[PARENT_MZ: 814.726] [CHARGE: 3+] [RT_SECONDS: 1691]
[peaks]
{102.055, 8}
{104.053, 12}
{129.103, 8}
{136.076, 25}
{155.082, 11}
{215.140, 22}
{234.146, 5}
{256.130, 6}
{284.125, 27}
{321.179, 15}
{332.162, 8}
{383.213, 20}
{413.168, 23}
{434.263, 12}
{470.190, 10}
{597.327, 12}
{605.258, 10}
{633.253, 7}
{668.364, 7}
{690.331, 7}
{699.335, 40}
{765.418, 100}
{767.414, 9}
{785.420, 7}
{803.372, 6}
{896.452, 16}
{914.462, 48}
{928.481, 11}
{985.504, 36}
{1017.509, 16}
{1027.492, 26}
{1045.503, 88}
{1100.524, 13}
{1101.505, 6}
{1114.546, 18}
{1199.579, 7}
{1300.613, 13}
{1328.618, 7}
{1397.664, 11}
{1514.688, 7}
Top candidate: EISGRLEEMPGEEGYPAYLSSK 99%
Calculated monoisotopic mass: 2441.1421 Da | Intensity explained: 96% | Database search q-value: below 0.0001 | Order not fixed by the main ion series: E1-I2, S3-E7, S21-K22
Peak labels: 765.418: y7 | 1045.503: b9 | 914.462: b8 | 699.335: y13²⁺ | 985.504: y9 | 284.125: PGE internal | 1027.492: b9-H2O | 136.076: imm Y | 413.168: PGEE internal | 215.140: a2 | 383.213: y7²⁺ | 1114.546: y10 | 896.452: b8-H2O | 1017.509: a9 | 321.179: y3 | 1300.613: y12 | 1100.524: y20²⁺ | 597.327: y5 | 104.053: imm M | 434.263: y4 | 928.481: y8 | 1397.664: y13 | 155.082: PG internal | 470.190: PGEEG internal | 767.414: b7-H2O | 102.055: a1 | 129.103: y1-H2O | 332.162: YPA internal | 668.364: y6 | 633.253: PGEEGY internal | 1199.579: b11 | 690.331: y13-H2O²⁺ | 785.420: b7 | 1514.688: b14 | 1328.618: b12 | 234.146: y2

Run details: Species listed for the study: Nitratidesulfovibrio vulgaris str. Hildenborough and Methanococcus maripaludis S2. Cleavage enzyme: trypsin. Recorded with HCD fragmentation (instrument: Orbitrap Exploris 480).